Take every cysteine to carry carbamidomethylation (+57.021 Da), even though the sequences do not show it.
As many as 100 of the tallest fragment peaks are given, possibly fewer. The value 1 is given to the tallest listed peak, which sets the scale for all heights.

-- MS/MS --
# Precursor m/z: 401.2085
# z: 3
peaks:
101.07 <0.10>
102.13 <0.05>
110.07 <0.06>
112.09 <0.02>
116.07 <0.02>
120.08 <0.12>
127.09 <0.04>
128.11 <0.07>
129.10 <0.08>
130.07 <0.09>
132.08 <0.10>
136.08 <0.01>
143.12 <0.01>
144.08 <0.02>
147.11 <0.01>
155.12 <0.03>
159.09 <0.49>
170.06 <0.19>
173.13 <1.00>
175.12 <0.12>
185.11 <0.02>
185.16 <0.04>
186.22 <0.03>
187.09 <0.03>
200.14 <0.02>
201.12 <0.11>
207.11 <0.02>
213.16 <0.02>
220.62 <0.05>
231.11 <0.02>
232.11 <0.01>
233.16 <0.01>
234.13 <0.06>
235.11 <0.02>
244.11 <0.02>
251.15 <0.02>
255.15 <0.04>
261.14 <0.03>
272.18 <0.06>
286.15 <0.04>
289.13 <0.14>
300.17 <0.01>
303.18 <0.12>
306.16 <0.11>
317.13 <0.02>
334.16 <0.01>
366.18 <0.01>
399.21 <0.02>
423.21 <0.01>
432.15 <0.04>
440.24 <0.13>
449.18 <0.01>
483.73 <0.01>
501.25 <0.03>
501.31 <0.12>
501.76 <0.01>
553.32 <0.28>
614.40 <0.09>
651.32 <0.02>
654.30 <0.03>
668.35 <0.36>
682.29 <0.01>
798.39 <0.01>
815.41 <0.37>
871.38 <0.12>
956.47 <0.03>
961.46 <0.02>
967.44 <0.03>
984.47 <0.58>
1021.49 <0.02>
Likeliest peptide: TVWFDLHQR
Assignment confidence: almost certain
Mods: none
Precursor error: -0.3 ppm
Share of listed intensity explained: 70%
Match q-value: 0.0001
Neutral mass: 1200.604 Da
Residues whose order the peaks leave open: T1-V2
Matched peaks: 101.07: immonium Q; 110.07: immonium H; 112.09: immonium R-NH3; 120.08: immonium F; 159.09: immonium W; 173.13: a2; 175.12: y1; 201.12: b2; 220.62: y3++; 251.15: int(LH); 286.15: y2-NH3; 303.18: y2; 306.16: int(WF-CO); 334.16: int(WF); 366.18: int(DLH); 399.21: y6-H2O++; 423.21: y3-NH3; 440.24: y3; 449.18: int(WFD); 501.25: y7++; 553.32: y4; 651.32: y5-NH3; 668.35: y5; 798.39: y6-NH3; 815.41: y6; 984.47: y7-NH3

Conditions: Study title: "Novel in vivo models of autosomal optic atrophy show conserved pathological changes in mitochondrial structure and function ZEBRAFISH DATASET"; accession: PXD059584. The material is from Danio rerio. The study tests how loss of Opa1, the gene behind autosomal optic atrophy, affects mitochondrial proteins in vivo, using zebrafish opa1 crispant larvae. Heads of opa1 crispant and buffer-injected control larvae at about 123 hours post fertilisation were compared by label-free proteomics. Proteolysis was carried out with trypsin. Instrument for these spectra: Q Exactive. Charge deconvolution was applied to those fragments whose charge was readable.